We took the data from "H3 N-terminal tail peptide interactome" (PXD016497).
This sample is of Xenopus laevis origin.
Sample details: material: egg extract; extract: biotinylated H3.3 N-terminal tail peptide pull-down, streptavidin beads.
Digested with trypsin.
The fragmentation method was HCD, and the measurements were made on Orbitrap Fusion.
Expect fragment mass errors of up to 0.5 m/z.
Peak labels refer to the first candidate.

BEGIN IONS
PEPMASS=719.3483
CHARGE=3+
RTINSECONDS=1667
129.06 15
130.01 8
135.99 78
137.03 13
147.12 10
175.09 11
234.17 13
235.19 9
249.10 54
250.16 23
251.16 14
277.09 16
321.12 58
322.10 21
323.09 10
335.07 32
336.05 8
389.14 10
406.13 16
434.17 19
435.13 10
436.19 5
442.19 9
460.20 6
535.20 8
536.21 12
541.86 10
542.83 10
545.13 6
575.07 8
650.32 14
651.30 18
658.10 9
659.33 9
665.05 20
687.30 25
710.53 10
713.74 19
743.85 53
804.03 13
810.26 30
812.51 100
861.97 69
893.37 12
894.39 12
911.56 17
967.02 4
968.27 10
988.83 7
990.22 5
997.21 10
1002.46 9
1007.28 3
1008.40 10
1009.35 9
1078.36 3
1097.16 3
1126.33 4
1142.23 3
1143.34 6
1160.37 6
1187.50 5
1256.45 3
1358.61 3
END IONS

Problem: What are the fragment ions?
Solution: 135.99 [imm Y], 175.09 [y(1)], 335.07 [b(3)], 406.13 [a(4) or y(6)^2], 434.17 [b(4)], 442.19 [y(3)-17], 575.07 [y(13)^3], 665.05 [b(11)-18^2 or y(16)^3], 687.30 [y(10)^2], 743.85 [y(11)^2], 810.26 [y(6)], 812.51 [y(12)^2], 861.97 [y(13)^2], 911.56 [y(14)^2], 968.27 [y(15)^2], 997.21 [y(16)^2]

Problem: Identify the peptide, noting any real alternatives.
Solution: YGNVVHLYERDC[+47.9847]SIQRR
Match probability: 0.90

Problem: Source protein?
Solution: Pyruvate carboxylase (LOC108715122, A0A1L8GCZ4), residues 254 to 270.